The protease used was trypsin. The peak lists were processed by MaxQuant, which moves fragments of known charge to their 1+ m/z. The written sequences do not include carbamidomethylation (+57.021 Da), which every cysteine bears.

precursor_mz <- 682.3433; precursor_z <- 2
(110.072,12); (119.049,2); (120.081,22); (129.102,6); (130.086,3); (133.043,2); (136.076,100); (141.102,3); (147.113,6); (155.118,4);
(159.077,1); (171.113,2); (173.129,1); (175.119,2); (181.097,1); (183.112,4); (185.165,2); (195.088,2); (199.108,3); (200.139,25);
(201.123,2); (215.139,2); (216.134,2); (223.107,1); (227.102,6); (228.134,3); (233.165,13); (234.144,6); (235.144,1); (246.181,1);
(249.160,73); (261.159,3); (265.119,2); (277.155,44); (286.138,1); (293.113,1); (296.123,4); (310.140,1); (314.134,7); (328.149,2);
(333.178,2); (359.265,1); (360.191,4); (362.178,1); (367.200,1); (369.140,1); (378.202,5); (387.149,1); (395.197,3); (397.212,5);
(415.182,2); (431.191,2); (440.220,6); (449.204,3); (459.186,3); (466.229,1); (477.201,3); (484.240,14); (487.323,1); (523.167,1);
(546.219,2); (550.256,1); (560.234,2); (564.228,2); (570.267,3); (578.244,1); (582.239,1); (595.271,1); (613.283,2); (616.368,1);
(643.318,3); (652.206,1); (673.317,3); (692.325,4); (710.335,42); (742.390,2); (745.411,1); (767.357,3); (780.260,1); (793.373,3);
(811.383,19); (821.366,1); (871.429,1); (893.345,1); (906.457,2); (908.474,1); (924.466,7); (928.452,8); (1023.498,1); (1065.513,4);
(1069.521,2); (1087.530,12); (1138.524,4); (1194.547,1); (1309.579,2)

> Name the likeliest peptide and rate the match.
* YLYLTPESYSK [secure]

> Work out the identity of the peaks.
y1 (147.113), y2 (234.144), y3 (397.212), y4 (484.240), y5 (613.283), y6 (710.335), y7 (811.383), y8 (924.466), y9 (1087.530), b2 (277.155), b3 (440.220), y1-18 (129.102), y1-17 (130.086), y2-18 (216.134), y4-18 (466.229), y5-18 (595.271), y6-18 (692.325), y7-18 (793.373), y8-18 (906.457), y9-18 (1069.521), a2 (249.160), TP-28 internal (171.113), TP-18 internal (181.097), TP internal (199.108), LT internal (215.139), PE internal (227.102), PES-18 internal (296.123), TPE-18 internal (310.140), PES internal (314.134), TPE internal (328.149), YLT-18 internal (360.191), YLT internal (378.202), TPES internal (415.182), PESY internal (477.201), PESYS internal (564.228), Imm-Y (136.076)

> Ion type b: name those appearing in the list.
b2 and b3.

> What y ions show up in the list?
y1, y2, y3, y4, y5, y6, y7, y8 and y9.

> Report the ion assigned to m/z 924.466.
The peak at m/z 924.466 is assigned to y8, which represents the last 8 residues (LTPESYSK), charge 1+.

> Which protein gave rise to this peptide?
Acetyl-CoA carboxylase isoform X1 (LOC118280471, A0A9R0E1S2, Spodoptera frugiperda), residues 1777 to 1787.